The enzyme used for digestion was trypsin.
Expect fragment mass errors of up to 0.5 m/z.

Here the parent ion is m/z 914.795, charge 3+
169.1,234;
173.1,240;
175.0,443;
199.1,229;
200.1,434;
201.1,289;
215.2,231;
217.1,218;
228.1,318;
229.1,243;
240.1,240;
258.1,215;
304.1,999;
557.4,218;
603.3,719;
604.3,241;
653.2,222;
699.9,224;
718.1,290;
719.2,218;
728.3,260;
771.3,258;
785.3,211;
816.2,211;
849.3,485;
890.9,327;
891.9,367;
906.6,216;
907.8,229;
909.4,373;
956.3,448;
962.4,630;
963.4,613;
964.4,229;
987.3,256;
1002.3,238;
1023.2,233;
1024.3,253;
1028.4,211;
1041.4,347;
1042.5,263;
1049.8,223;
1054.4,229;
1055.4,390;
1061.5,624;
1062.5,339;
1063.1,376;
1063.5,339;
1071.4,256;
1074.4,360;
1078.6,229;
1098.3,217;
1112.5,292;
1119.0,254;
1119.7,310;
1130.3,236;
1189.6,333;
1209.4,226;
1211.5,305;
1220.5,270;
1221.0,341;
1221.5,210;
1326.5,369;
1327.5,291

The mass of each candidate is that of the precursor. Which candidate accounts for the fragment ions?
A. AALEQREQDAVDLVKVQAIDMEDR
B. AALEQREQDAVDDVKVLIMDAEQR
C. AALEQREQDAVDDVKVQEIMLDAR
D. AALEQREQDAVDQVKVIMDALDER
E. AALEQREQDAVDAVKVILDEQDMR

Select D (AALEQREQDAVDQVKVIMDALDER). Compare the matched b and y ions: 8 for A, 12 for B, 10 for C, 17 for D and 9 for E.

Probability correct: 0.99
Marked peaks:
mz,ion
175.0,y1
228.1,a3
304.1,y2
603.3,y5
604.3,y5 iso1
699.9,y12-H2O^2
718.1,y6
728.3,b13^2
816.2,y14^2
849.3,y7
890.9,b16^2
962.4,y8
1041.4,b9
1042.5,b9 iso1
1061.5,y9
1062.5,y9 iso1
1112.5,b10
1189.6,y10
1211.5,b11
1220.5,b22^2
1326.5,b12
1327.5,b12 iso1